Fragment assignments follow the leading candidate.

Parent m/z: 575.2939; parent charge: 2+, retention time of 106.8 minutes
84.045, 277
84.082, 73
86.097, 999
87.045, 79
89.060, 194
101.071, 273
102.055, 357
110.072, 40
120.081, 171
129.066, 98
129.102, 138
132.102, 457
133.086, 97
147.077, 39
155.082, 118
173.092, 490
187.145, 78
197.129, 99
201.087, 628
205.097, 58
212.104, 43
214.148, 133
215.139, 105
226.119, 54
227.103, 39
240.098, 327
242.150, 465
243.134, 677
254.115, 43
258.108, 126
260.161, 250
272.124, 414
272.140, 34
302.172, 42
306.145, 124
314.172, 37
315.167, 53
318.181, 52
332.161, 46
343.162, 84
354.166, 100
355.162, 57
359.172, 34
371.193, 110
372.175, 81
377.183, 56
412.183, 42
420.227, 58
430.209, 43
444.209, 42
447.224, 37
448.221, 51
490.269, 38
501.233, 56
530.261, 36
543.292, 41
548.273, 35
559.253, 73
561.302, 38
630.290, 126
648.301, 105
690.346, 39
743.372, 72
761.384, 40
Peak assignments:
  132.102 y1
  260.161 y2
  201.087 b2
  272.124 b3
  343.162 b4
  444.209 b5
  501.233 b6
  648.301 b7
  761.384 b8
  242.150 y2-H2O
  243.134 y2-NH3
  371.193 y3-H2O
  372.175 y3-NH3
  254.115 b3-H2O
  630.290 b7-H2O
  743.372 b8-H2O
  173.092 a2
  315.167 a4
  205.097 internal GF
  240.098 internal EQ-H2O
  258.108 internal EQ
  306.145 internal TGF
  318.181 internal GFL
  377.183 internal ATGF
  447.224 internal GFLE
  84.045 immonium E-H2O
  86.097 immonium L/I
  101.071 immonium Q
  102.055 immonium E
  120.081 immonium F
Interpretation: AEAATGFLEQL
Certainty: 99%
Modifications: none
Elemental formula: C51H80N12O18
Calculated monoisotopic mass: 1148.5714 Da
Mass error: +1.6 ppm
Share of listed intensity explained: 76%
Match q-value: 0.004
Protein: Suppressor of tumorigenicity 7 protein (ST7, Q9NRC1)
Protein positions: 2-12
Taxon: Homo sapiens
Neutral mass: 1148.573 Da

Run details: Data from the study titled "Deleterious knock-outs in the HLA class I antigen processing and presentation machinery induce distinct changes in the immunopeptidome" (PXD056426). Sample from Homo sapiens. Sample conditions: strain: HAP1; material: cultured cells; extract: HLA class I immunopeptides (W6/32 immunoprecipitation). Prep note: protease digestion skipped. Fragmentation was carried out by HCD, with Q Exactive HF as the instrument.